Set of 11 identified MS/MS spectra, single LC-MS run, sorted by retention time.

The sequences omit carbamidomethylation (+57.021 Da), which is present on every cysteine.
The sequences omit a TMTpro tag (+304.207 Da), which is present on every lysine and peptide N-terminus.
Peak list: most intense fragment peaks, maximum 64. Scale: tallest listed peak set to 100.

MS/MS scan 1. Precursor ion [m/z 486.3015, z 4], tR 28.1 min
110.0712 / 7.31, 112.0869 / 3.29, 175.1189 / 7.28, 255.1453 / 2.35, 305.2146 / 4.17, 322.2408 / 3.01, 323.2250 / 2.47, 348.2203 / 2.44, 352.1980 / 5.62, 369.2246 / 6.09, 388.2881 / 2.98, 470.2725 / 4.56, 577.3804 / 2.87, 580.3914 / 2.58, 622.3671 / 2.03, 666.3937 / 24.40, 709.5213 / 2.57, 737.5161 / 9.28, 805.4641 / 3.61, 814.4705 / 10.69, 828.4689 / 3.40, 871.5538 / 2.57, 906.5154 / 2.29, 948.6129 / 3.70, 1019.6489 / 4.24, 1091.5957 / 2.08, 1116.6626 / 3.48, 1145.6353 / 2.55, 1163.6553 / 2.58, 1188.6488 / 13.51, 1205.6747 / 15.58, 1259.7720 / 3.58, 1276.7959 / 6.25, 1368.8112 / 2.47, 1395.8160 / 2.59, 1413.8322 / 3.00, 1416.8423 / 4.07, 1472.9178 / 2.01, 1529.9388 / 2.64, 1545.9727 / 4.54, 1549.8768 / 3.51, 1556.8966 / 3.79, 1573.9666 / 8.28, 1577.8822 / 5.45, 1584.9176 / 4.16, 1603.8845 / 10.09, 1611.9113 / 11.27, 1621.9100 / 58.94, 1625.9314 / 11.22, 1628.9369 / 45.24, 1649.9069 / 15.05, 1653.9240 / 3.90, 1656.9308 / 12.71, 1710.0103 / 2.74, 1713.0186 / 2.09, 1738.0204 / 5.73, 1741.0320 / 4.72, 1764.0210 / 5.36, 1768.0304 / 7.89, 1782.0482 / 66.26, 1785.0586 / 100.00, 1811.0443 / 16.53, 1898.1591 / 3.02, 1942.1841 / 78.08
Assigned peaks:
precursor 1942.18
y6 666.39
y11 1205.67
y11-NH3 1188.65
b1 737.52
b9 1573.97
y1 175.12
b6 1276.80
y3 369.22
y3-NH3 352.20
y4 470.27
a9 1545.97
b4 1019.65
whole tag 305.21
b3 948.61
y7-NH3 805.46
b6-NH3 1259.77
Imm-R-NH3 112.09
a1 709.52
y2-NH3 255.15
y8-NH3 906.52
y10-NH3 1091.60
b8 1472.92
Putative peptide: KPNATRPVTPPR - high

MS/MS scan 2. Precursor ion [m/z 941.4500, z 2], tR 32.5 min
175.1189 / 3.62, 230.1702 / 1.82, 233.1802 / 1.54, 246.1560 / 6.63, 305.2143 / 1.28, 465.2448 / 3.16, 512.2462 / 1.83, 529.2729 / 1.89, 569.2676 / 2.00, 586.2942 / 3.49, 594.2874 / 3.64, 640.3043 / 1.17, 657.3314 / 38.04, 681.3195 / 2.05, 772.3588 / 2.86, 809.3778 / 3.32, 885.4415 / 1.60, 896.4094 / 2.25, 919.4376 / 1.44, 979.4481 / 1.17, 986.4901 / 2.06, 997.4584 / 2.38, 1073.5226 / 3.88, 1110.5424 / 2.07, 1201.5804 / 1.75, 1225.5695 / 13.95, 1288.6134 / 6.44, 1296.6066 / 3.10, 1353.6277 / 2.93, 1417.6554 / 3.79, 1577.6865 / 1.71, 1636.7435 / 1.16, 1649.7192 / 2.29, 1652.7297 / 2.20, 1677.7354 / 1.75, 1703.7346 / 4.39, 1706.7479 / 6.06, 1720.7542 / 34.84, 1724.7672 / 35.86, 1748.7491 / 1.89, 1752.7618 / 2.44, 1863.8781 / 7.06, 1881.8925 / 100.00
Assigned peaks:
precursor 1881.89
y7 657.33
b8 1225.57
y2 246.16
y13 1288.61
y11 1073.52
y14 1417.66
b2 594.29
y1 175.12
y6 586.29
b4 809.38
b1 465.24
b9 1296.61
b10 1353.63
y8 772.36
b6 997.46
b5 896.41
b7 1110.54
y10 986.49
b3 681.32
y6-NH3 569.27
y5 529.27
y5-NH3 512.25
y12 1201.58
y9 885.44
whole tag 305.21
y7-NH3 640.30
b6-H2O 979.45
b13 1636.74
Putative peptide: CESQSTLDAGPGEAR - high

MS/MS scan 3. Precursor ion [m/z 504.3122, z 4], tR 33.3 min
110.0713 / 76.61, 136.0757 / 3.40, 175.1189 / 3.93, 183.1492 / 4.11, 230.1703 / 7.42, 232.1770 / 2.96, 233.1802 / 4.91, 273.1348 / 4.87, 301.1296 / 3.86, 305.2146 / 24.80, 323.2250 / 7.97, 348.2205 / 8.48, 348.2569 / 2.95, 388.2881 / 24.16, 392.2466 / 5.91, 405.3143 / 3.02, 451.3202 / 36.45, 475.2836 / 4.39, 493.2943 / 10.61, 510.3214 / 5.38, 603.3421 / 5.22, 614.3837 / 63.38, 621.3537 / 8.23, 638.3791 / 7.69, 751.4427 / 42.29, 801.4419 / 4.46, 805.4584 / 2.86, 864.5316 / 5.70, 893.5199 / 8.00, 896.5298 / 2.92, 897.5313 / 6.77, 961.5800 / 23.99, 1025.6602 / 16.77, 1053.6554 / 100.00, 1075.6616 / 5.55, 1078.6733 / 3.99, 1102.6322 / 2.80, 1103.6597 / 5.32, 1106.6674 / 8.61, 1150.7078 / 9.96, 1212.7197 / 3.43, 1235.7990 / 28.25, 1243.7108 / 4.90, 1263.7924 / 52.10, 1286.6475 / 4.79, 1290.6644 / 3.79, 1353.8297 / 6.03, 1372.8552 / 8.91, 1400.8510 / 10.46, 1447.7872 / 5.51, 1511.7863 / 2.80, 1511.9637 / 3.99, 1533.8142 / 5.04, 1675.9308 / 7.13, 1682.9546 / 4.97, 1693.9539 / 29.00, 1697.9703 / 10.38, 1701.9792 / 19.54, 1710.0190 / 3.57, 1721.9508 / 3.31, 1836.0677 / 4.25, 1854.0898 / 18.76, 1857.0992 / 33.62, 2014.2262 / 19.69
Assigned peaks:
b4 1053.66
Imm-H 110.07
y2 614.38
b6 1263.79
y3 751.44
y1 451.32
a6 1235.80
whole tag 305.21
y5 961.58
precursor 2014.23
a4 1025.66
b2 493.29
b7 1400.85
b5 1150.71
a7 1372.86
b3 621.35
b1 392.25
y4 864.53
b3-H2O 603.34
int. HY-CO 273.13
b2-H2O 475.28
int. HY 301.13
Imm-Y 136.08
Putative peptide: STQKPLHYK - high

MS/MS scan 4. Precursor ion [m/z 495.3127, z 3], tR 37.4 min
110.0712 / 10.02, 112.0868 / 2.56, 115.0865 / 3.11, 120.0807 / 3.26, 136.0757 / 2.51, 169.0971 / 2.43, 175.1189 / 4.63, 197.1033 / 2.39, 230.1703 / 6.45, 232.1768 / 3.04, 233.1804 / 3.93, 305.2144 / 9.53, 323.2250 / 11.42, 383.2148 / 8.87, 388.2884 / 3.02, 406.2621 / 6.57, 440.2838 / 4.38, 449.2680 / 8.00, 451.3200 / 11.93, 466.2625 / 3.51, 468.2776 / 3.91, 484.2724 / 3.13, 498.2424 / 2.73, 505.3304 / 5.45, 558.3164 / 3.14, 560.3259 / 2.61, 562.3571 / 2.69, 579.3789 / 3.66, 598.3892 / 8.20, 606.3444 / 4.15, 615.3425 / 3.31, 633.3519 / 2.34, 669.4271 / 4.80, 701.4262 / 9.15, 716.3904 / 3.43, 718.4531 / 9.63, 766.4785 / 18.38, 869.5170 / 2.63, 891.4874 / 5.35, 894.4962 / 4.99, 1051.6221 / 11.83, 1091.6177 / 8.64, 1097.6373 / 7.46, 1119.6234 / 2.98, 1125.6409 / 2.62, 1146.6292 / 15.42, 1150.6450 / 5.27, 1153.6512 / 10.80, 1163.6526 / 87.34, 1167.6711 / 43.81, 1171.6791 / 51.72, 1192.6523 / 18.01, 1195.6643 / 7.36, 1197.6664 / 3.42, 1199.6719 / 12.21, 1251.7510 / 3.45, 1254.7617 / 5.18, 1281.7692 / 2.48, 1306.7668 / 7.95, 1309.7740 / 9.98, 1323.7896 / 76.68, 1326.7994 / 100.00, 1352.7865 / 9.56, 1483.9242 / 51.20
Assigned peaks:
precursor 1483.92
y4 766.48
y1 451.32
b4 718.45
whole tag 305.21
b4-NH3 701.43
y2 598.39
b1 406.26
b2 505.33
y3 669.43
Imm-F 120.08
b3 562.36
b6-NH3 869.52
Imm-R-NH3 112.09
Putative peptide: TVGRPAFK - fairly high

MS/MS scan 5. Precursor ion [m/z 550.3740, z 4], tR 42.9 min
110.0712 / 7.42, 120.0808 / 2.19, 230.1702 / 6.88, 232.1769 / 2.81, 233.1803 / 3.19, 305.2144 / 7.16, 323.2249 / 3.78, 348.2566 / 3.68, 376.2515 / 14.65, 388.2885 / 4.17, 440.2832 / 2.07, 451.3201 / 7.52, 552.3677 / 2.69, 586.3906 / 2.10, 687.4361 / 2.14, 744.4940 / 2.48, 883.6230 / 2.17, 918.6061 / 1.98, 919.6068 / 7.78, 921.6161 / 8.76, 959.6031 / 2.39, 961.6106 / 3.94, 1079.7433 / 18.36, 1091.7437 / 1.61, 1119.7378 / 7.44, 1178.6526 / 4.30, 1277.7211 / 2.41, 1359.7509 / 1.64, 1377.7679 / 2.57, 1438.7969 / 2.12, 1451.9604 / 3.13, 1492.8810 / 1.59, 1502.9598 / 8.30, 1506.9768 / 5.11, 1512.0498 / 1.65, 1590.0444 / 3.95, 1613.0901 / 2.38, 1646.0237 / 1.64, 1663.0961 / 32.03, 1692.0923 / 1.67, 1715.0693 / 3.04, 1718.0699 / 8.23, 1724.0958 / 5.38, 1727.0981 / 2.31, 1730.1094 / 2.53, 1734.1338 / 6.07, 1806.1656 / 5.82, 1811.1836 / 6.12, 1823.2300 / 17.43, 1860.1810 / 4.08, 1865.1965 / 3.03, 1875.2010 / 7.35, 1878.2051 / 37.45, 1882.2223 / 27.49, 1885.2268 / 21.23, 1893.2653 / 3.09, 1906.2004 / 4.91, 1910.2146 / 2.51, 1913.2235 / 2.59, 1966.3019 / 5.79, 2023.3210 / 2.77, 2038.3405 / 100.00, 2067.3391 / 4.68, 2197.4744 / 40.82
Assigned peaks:
y4 1079.74
y8 1823.23
b1 376.25
y1 451.32
b5 1119.74
whole tag 305.21
a1 348.26
y6 1613.09
y2 883.62
b4 687.44
b3 586.39
y5 1512.05
a5 1091.74
Putative peptide: APLTKPVKK - high

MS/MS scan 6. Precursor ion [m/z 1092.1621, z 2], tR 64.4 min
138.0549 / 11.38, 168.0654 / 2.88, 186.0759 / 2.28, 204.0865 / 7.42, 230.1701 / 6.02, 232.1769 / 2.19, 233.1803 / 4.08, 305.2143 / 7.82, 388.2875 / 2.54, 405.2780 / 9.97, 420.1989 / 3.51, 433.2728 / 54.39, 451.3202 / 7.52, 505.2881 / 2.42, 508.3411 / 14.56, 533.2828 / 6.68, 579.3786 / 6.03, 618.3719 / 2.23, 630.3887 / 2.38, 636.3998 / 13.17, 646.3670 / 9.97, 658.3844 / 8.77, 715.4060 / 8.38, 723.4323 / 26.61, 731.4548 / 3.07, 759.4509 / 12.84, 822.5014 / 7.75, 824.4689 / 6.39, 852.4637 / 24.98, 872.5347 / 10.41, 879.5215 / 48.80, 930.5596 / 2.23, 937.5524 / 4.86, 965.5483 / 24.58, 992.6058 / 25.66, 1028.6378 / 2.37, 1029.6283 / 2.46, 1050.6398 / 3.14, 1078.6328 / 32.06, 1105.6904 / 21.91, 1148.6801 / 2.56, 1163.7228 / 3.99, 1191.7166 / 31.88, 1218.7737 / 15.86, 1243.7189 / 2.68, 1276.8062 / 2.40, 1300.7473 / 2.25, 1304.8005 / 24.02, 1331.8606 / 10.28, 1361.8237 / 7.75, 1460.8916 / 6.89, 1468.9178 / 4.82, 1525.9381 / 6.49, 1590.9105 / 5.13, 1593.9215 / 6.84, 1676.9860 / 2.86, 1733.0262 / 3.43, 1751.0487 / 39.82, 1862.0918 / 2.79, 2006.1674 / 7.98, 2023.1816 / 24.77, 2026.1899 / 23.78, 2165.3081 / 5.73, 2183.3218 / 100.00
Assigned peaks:
precursor 2183.32
b1 433.27
y7 879.52
y15 1751.05
b7 1078.63
b8 1191.72
y5 723.43
y8 992.61
b5 852.46
b6 965.55
b9 1304.80
y9 1105.69
y10 1218.77
y2 508.34
y4 636.40
y11 1331.86
a1 405.28
int. PQGHLL 646.37
b3 658.38
b4 715.41
whole tag 305.21
y6 822.50
b10 1361.82
y1 451.32
b11 1460.89
int. PQGHL 533.28
y13 1525.94
a5 824.47
y3 579.38
a6 937.55
y12 1468.92
a8 1163.72
int. PQGH 420.20
a7 1050.64
a9 1276.81
a3 630.39
Putative peptide: QPQGHLLLIGVSGAGK - high

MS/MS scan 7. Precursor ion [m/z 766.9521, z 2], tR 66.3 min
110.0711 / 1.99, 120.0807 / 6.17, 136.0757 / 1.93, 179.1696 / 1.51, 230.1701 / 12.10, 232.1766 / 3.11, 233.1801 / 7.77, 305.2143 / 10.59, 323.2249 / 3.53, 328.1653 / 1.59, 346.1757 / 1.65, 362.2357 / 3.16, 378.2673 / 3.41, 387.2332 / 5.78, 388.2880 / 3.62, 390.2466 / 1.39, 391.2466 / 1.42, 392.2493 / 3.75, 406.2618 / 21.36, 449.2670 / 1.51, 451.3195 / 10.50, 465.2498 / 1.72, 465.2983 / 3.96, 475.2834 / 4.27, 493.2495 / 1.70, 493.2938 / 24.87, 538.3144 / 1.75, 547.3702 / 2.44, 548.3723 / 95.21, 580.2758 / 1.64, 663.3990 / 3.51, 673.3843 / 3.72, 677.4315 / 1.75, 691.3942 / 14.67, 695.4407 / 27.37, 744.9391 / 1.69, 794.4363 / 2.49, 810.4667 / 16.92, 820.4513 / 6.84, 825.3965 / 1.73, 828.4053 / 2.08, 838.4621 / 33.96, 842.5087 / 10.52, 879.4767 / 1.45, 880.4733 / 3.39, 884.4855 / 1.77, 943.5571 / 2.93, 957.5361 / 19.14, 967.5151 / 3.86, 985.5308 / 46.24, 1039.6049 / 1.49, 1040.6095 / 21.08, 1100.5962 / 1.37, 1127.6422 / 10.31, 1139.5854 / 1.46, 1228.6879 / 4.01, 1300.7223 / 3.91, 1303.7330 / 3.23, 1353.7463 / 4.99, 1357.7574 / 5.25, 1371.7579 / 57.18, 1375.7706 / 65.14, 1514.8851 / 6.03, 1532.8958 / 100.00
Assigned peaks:
precursor 1532.90
y2 548.37
b6 985.53
b5 838.46
y3 695.44
b2 493.29
b1 406.26
y6 1040.61
a6 957.54
a5 810.47
b4 691.39
whole tag 305.21
y4 842.51
y1 451.32
y7 1127.64
b5-H2O 820.45
Imm-F 120.08
b2-H2O 475.28
a2 465.30
b6-H2O 967.52
b4-H2O 673.38
a4 663.40
a1 378.27
y5 943.56
y3-H2O 677.43
int. PTF 346.18
int. PTF-H2O 328.17
Putative peptide: TSPTFFPK - high

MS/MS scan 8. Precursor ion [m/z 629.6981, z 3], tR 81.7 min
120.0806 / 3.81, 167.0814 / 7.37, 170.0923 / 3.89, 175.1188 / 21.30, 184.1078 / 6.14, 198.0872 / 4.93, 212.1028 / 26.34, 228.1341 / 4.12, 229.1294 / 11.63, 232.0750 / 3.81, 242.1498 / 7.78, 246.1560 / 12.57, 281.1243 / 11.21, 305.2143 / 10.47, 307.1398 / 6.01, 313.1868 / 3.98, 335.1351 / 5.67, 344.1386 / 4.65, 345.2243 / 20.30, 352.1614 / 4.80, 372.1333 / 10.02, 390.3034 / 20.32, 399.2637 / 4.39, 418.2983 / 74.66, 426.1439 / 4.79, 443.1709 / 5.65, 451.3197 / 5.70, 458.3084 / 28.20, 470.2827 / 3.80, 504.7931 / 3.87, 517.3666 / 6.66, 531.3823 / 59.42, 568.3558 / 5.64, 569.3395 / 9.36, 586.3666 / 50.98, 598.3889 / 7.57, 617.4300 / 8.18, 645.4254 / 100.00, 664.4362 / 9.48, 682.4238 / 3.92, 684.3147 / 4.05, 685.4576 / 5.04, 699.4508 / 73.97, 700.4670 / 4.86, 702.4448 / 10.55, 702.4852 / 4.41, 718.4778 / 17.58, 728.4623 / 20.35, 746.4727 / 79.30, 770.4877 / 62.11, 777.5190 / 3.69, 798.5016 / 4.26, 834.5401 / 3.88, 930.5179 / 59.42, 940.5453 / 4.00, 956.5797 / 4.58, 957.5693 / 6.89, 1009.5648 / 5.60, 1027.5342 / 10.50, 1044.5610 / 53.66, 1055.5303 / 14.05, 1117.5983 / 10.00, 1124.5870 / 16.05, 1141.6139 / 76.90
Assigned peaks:
b3 645.43
b4 746.47
y10 1141.61
b1 418.30
y6 699.45
y7 770.49
b2 531.38
y8 930.52
y9 1044.56
y5 586.37
y4 458.31
int. PN 212.10
y1 175.12
b4-H2O 728.46
a1 390.30
y3 345.22
a4 718.48
y10-NH3 1124.59
y2 246.16
y2-NH3 229.13
y9-NH3 1027.53
whole tag 305.21
int. PNC 372.13
b7 1117.60
y5-NH3 569.34
a3 617.43
int. LQ 242.15
b6 957.57
int. PN-CO 184.11
int. PNCA 443.17
int. LN 228.13
int. PNCALQ 684.31
b6-NH3 940.55
int. ALQ 313.19
y6-NH3 682.42
int. CA 232.08
Putative peptide: ILNTPNCALQIVAR - high

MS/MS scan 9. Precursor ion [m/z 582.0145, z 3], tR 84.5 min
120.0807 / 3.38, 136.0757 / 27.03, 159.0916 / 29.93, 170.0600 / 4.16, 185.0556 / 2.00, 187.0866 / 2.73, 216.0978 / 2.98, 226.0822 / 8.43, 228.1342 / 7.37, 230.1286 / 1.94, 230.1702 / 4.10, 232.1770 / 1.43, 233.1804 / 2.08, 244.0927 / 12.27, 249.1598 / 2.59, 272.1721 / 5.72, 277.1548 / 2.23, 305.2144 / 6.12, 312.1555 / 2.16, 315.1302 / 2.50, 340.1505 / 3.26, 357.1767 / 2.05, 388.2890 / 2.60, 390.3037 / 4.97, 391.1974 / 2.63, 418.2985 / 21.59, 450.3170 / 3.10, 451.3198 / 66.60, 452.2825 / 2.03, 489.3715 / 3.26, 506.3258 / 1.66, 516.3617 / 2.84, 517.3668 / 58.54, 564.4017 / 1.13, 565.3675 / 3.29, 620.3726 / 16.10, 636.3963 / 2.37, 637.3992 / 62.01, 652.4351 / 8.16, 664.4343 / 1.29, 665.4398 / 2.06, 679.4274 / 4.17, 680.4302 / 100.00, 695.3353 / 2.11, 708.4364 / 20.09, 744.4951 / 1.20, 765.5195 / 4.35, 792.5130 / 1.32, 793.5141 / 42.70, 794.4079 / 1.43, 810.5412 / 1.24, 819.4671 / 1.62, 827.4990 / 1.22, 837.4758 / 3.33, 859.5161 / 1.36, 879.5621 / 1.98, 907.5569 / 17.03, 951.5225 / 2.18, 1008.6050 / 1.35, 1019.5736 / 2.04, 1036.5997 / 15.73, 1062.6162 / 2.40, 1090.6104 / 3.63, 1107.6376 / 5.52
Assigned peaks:
b3 680.43
y1 451.32
y2 637.40
b2 517.37
b4 793.51
Imm-W 159.09
Imm-Y 136.08
b1 418.30
y3 708.44
b5 907.56
y2-NH3 620.37
b6 1036.60
int. NE 244.09
int. NE-H2O 226.08
a3 652.44
int. LN 228.13
whole tag 305.21
b7 1107.64
a1 390.30
a4 765.52
b7-NH3 1090.61
y4 837.48
a2 489.37
int. NE-CO 216.10
int. YLN 391.20
int. YL-CO 249.16
int. NEA 315.13
int. YL 277.15
y5 951.52
int. LNE 357.18
b6-NH3 1019.57
a5 879.56
y4-H2O 819.47
a6 1008.61
Putative peptide: LVYLNEAWK - high

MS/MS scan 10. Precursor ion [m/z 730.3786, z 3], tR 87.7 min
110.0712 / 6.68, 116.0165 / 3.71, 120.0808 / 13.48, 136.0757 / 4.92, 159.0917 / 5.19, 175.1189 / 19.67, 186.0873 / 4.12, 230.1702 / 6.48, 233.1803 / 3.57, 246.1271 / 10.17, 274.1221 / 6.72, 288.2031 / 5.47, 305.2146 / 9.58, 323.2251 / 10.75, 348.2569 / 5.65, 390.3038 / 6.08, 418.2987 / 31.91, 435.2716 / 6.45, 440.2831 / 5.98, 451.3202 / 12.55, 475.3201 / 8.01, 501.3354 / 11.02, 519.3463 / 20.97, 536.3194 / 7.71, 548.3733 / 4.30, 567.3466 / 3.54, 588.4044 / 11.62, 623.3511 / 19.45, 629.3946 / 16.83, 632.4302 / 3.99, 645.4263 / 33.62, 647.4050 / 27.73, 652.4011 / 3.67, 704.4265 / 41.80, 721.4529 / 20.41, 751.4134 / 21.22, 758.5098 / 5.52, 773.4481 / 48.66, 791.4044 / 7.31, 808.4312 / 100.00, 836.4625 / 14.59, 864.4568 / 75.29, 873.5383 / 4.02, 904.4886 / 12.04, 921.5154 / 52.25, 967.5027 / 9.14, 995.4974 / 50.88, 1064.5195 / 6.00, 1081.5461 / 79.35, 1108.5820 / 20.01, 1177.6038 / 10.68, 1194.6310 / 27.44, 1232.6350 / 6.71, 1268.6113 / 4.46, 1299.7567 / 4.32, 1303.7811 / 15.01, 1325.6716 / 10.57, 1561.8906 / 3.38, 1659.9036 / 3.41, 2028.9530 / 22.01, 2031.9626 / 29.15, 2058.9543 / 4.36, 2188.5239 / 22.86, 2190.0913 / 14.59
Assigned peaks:
y7 808.43
y9 1081.55
b5 864.46
y8 921.52
b6 995.50
b4 704.43
b1 418.30
b3 647.41
y10 1194.63
y6 751.41
b2 519.35
b7 1108.58
y1 175.12
y5 623.35
b3-H2O 629.39
a5 836.46
Imm-F 120.08
y8-NH3 904.49
b2-H2O 501.34
y10-NH3 1177.60
y11 1325.67
int. LC-CO 246.13
whole tag 305.21
a6 967.50
y4 536.32
y7-NH3 791.40
int. LC 274.12
y3 435.27
a1 390.30
y9-NH3 1064.52
y2 288.20
b8 1268.61
int. QG 186.09
Putative peptide: LTQGCMLCLGQSTFLR - high

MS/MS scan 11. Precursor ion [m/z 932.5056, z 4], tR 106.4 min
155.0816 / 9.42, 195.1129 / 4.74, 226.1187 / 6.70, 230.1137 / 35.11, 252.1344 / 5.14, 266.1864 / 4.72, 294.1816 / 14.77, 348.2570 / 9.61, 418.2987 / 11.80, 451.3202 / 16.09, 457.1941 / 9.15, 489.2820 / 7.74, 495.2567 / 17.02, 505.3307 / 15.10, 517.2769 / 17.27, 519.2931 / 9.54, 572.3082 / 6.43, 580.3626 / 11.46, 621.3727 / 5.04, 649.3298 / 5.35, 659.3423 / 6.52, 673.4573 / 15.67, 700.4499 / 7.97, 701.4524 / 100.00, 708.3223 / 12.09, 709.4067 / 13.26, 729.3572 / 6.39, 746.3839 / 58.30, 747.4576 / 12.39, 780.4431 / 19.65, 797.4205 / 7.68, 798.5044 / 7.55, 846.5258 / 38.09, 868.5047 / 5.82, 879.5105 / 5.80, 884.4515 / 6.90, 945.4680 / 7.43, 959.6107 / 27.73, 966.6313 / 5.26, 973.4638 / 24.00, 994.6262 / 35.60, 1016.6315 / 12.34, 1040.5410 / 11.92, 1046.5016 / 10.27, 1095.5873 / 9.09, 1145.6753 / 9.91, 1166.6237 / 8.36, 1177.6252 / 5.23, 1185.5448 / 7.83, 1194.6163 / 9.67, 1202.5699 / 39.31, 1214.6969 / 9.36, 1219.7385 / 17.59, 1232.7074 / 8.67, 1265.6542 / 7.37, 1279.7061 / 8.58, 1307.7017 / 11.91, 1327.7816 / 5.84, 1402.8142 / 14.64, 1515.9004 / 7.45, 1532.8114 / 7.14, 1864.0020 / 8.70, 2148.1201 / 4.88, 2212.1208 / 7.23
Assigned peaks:
b5 846.53
b6 959.61
y4 780.44
y1 451.32
b11 1402.81
y3 709.41
b4 747.46
b7 1016.63
b1 418.30
y2 580.36
b8 1145.68
b9-H2O 1214.70
y7 1095.59
precursor^2 1864.00
b9 1232.71
y9 1279.71
y8 1166.62
b12 1515.90
y18 2212.12
b10-H2O 1327.78
y5 879.51
y18-CH4SO 2148.12
Putative peptide: LISEVIGESLGIPM[Oxidation]SVLM[Oxidation]GANIASEVAEEK - high

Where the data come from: The sample was prepared from Rattus norvegicus. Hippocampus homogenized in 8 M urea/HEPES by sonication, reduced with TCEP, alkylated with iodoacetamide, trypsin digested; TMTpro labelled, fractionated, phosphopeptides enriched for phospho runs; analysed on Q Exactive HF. Recorded for this sample: material: hippocampus; time: aged (70 weeks old at start); tmt mix: ethanol gavage and water gavage rats; fraction: 5. The proteins were cleaved with trypsin. The mass spectrometer used for acquisition was Q Exactive HF.